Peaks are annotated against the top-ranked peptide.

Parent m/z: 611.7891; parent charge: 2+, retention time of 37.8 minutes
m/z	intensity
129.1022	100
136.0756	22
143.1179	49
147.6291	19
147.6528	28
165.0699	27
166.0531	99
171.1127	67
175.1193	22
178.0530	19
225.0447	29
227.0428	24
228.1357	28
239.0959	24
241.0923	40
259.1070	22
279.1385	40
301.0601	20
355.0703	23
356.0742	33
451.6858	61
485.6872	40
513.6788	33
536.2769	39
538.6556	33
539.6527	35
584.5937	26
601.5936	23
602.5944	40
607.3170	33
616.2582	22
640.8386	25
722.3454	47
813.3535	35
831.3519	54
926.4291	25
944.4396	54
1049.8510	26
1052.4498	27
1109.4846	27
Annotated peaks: 166.0531 = y1 | 171.1127 = b2 | 944.4396 = b10 | 143.1179 = a2 | 722.3454 = y6 | 279.1385 = y2 | 536.2769 = y4 | 607.3170 = y5 | 228.1357 = b3 | 1109.4846 = y11 | 1052.4498 = y10 | 926.4291 = b10-H2O | 259.1070 = GGGS internal | 616.2582 = b7
Proposed sequence: LGGGSEDAKEIM[Oxidation]
How sure: firm
Other candidates: none close
Elemental formula: C49H83N13O21S | Monoisotopic mass: 1221.5547 Da | Explained intensity: 40% | Backbone bonds with an ion: 8 of 11

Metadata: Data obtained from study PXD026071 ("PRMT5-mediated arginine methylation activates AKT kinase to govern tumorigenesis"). Species sampled: Homo sapiens. The study asks whether arginine methylation directly regulates AKT kinase activity and identifies PRMT5-mediated symmetric dimethylation of AKT1 at R391. For mass spectrometry, HA-AKT1 was expressed in HEK293T cells, immunoprecipitated, gel-purified and digested to map the methylation site. Sample details: strain: HEK293T; material: cells; genotype: HA-AKT1 overexpression; time: 48 h post transfection; extract: HA immunoprecipitation, AKT1 gel band. Enzymatic digestion was performed using trypsin. Fragmentation by HCD; spectra measured on Orbitrap Fusion Lumos.